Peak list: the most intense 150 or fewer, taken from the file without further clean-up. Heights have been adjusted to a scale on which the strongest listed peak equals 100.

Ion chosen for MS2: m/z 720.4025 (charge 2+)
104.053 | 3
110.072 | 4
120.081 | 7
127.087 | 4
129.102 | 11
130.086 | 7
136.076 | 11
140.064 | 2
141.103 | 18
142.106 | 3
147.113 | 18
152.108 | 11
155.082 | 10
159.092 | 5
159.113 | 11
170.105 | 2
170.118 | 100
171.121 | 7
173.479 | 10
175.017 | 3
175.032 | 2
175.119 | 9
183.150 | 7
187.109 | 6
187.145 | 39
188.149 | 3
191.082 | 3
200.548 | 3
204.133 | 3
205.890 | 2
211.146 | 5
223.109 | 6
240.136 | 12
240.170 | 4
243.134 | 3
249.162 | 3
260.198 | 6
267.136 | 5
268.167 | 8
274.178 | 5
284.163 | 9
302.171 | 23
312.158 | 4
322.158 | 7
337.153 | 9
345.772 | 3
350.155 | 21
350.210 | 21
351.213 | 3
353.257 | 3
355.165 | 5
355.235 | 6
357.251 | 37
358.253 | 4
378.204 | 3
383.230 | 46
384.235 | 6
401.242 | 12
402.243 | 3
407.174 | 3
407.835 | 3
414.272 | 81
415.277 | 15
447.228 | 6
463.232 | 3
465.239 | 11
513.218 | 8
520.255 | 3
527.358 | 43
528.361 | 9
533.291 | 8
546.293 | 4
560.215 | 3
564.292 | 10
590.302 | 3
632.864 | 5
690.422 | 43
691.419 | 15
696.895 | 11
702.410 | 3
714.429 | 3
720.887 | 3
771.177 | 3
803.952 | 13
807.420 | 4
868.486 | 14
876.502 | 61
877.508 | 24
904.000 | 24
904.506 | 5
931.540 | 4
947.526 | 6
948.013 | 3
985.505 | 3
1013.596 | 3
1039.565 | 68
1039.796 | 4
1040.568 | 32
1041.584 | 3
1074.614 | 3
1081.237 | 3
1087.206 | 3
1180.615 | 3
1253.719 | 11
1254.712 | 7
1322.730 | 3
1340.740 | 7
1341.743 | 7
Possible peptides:
  VSK(hib)YWYLGPLK	0.90
Formula: C72H106N14O17 | Cleavages seen: 10 of 10 | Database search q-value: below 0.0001 | From protein: Acylglycerol kinase, mitochondrial (Agk, Q9ESW4) | Observed mass: 1438.790 Da | Order not shown by the fragments: none
Fragment matches:
* 147.113 = y1
* 260.198 = y2
* 357.251 = y3
* 414.272 = y4
* 527.358 = y5
* 690.422 = y6
* 876.502 = y7
* 1039.565 = y8
* 1340.740 = y10
* 187.109 = b2
* 401.242 = b3
* 1180.615 = b9
* 129.102 = y1-H2O
* 130.086 = y1-NH3
* 1322.730 = y10-H2O
* 383.230 = b3-H2O
* 546.293 = b4-H2O
* 159.113 = a2
* 127.087 = internal-GP-CO
* 155.082 = internal-GP
* 183.150 = internal-PL-CO
* 211.146 = internal-PL
* 268.167 = internal-LGP
* 274.178 = internal-SK(hib)-CO
* 284.163 = internal-SK(hib)-H2O
* 302.171 = internal-SK(hib)
* 350.210 = internal-K(hib)Y-CO
* 378.204 = internal-K(hib)Y
* 447.228 = internal-SK(hib)Y-H2O
* 465.239 = internal-SK(hib)Y
* 513.218 = internal-YWY
* 520.255 = internal-WYLG
* 136.076 = Y immonium
* 159.092 = W immonium
* 351.213 = internal-K(hib)Y-CO isotope
* 358.253 = y3 isotope
* 384.235 = b3-H2O isotope
* 402.243 = b3 isotope
* 415.277 = y4 isotope
* 528.361 = y5 isotope
* 877.508 = y7 isotope
* 1040.568 = y8 isotope
* 1341.743 = y10 isotope

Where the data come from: The sample derives from Mus musculus. Peptides were produced with trypsin as the protease. Note that the data were acquired on Q Exactive Plus with HCD fragmentation.